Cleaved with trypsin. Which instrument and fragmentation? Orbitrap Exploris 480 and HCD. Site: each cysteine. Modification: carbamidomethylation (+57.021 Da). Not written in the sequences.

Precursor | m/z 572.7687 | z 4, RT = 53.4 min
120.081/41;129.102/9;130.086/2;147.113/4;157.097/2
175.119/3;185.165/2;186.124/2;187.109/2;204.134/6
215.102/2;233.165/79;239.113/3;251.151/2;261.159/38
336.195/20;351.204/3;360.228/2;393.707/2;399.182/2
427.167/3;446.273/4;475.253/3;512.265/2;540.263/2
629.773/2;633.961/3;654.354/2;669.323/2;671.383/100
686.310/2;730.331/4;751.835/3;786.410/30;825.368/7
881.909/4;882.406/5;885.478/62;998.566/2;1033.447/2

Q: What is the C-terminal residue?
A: Lysine, i.e. K.

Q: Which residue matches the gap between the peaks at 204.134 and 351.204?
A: The step is 147.070; phenylalanine (F) has residue mass 147.068 and matches it.

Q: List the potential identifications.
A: VGMTHIFMIDEDRSSSMFGK, probability 0.99

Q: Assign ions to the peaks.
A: 120.081 -> imm. F, 129.102 -> a2, 130.086 -> y1-NH3, 147.113 -> y1, 157.097 -> b2, 186.124 -> y2-H2O, 187.109 -> y2-NH3, 204.134 -> y2, 351.204 -> y3, 629.773 -> y11²⁺, 633.961 -> y16³⁺, 686.310 -> y12²⁺, 730.331 -> y19³⁺, 751.835 -> y13²⁺, 825.368 -> y14²⁺, 881.909 -> y15²⁺, 882.406 -> y8-NH3

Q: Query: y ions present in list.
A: y1, y2, y3, y11, y12, y13, y14, y15, y16 and y19.

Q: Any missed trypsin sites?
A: Yes, 1: after R13.

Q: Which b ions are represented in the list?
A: b2.

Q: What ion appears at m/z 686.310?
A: m/z 686.310 is labelled y12²⁺, which refers to the last 12 residues (IDEDRSSSMFGK), charge 2+.